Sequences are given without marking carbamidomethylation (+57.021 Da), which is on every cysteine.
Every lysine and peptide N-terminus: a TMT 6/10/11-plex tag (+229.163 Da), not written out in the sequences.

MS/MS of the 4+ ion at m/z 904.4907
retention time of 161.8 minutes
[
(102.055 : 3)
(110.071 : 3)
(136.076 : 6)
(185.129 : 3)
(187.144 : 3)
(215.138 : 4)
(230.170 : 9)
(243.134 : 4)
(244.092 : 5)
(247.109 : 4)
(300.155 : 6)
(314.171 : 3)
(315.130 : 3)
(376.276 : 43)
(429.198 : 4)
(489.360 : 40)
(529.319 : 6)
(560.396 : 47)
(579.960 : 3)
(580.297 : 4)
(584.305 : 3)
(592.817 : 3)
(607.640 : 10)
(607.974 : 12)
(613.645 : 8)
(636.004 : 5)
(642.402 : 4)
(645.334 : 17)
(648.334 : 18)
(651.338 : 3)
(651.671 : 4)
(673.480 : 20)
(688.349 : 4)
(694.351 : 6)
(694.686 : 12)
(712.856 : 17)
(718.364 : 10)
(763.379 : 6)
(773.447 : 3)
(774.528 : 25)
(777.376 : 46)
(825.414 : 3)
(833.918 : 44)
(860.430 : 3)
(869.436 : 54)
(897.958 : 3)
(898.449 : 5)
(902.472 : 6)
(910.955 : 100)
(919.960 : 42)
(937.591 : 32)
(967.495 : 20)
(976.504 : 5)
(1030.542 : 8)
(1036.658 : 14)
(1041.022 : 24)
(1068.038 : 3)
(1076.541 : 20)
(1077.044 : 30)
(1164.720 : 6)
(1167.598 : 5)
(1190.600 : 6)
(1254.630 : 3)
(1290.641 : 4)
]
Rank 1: LADLMEQHQEELATIEALDAGAVYTLALK
Probability correct: 99%
Calculated monoisotopic mass: 3613.9319 Da
Share of listed intensity explained: 85%
Bonds covered: 24 of 28
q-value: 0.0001
Source protein: 10-formyltetrahydrofolate dehydrogenase (ALDH1L1, A0ABI7XFW3)
Protein's organism: Felis catus
Observed mass: 3613.934 Da
Identified fragments: 376.276 y1+; 489.360 y2+; 560.396 y3+; 673.480 y4+; 774.528 y5+; 937.591 y6+; 1036.658 y7+; 1164.720 y9+; 529.319 b3+; 642.402 b4+; 773.447 b5+; 1030.542 b7+; 1167.598 b8+; 584.305 b8++; 648.334 b9++; 712.856 b10++; 777.376 b11++; 833.918 b12++; 869.436 b13++; 919.960 b14++; 976.504 b15++; 1041.022 b16++; 1076.541 b17++; 1190.600 b19++; 1254.630 b21++; 860.430 b13-H2O++; 910.955 b14-H2O++; 967.495 b15-H2O++; 1068.038 b17-NH3++; 185.129 LA internal; 187.144 TI-CO internal; 215.138 TI internal; 243.134 EL internal; 244.092 DAG internal; 300.155 ADL internal; 314.171 ELA internal; 315.130 DAGA internal; 429.198 EALD internal; 102.055 Imm-E; 110.071 Imm-H; 136.076 Imm-Y; 230.170 intact tag; 1077.044 b17++ M+1

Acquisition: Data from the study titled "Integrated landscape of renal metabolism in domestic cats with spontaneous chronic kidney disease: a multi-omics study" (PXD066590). The sample was sourced from Felis catus. Sample conditions: material: kidney medulla. Digest: trypsin. Acquisition was done on Orbitrap Fusion Lumos.